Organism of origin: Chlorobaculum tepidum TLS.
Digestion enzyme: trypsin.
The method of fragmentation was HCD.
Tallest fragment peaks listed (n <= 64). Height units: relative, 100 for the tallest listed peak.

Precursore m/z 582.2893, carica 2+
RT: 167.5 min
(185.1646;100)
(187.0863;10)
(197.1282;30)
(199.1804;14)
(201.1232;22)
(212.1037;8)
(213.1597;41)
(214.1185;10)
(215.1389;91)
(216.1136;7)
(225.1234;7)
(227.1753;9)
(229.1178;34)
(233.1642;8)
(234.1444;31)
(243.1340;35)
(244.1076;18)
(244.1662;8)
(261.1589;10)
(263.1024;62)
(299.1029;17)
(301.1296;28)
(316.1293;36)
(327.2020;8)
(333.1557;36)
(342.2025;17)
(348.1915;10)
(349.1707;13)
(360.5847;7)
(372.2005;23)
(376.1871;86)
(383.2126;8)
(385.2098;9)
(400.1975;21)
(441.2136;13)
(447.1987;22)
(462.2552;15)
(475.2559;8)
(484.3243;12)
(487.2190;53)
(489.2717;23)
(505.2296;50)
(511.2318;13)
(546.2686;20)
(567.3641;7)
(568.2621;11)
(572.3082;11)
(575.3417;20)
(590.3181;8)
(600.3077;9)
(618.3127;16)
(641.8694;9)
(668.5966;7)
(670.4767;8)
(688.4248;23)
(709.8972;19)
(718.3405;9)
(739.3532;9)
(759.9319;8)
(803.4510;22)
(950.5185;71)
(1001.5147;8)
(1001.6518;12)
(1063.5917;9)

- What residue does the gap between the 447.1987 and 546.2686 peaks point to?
  Gap: 99.0699 | Match: valine (V) | Residue mass: 99.0684

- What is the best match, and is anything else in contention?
    EIFDIVGGWQ (confident)

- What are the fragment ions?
  * 333.16 = y2+
* 447.20 = y4+
* 546.27 = y5+
* 243.13 = b2+
* 505.23 = b4+
* 618.31 = b5+
* 316.13 = y2-NH3+
* 225.12 = b2-H2O+
* 487.22 = b4-H2O+
* 600.31 = b5-H2O+
* 215.14 = a2+
* 590.32 = a5+
* 214.12 = internal-VGG
* 301.13 = internal-GGW
* 327.20 = internal-IVGG
* 376.19 = internal-IFD
* 385.21 = internal-DIVG
* 400.20 = internal-VGGW
* 475.26 = internal-FDIV
* 489.27 = internal-IFDI

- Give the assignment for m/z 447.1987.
  You are looking at y4+ at m/z 447.1987, which corresponds to the last 4 residues (GGWQ), charge 1+.